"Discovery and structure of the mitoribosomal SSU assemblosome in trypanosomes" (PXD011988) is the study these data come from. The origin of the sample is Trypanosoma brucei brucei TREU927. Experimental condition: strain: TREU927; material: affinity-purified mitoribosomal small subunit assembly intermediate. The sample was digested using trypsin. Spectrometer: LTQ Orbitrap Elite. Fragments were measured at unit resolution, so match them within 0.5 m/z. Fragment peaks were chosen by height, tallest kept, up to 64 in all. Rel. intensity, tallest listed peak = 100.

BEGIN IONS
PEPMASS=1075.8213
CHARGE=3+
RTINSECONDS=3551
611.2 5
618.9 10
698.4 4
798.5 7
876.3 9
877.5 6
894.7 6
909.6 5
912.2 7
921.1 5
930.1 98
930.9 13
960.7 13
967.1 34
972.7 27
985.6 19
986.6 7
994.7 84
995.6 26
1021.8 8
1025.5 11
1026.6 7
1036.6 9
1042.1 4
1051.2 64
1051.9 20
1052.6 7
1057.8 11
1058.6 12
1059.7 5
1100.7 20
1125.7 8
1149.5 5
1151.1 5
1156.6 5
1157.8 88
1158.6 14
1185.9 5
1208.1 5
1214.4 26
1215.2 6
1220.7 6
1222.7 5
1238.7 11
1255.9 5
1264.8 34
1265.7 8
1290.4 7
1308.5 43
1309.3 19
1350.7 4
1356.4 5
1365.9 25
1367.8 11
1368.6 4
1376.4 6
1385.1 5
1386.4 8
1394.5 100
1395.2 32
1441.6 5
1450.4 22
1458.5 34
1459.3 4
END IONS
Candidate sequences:
- YFQGDSTINVIEPC(cam)SYDGRTEFEWSPK 99%
Theoretical neutral mass: 3224.4397 Da
Precursor mass error: +0.7 ppm
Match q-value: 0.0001
Protein: 30S ribosomal protein S8, putative (Tb10.389.0130, Q388R7)
Precursor neutral mass: 3224.442 Da
Ion assignments:
mz,ion
611.2,b5
618.9,y10^2
698.4,b6
930.1,y15^2
972.7,y25^3
985.6,y16-H2O^2
994.7,y16^2
1021.8,y26^3
1051.2,y17^2
1100.7,y18^2
1125.7,b10
1157.8,y19^2
1214.4,y20^2
1220.7,b11-H2O
1238.7,b11
1264.8,y21^2
1308.5,y22^2
1350.7,b12-NH3
1365.9,y23^2
1367.8,b12
1368.6,b12 M+1
1394.5,y24^2
1458.5,y25^2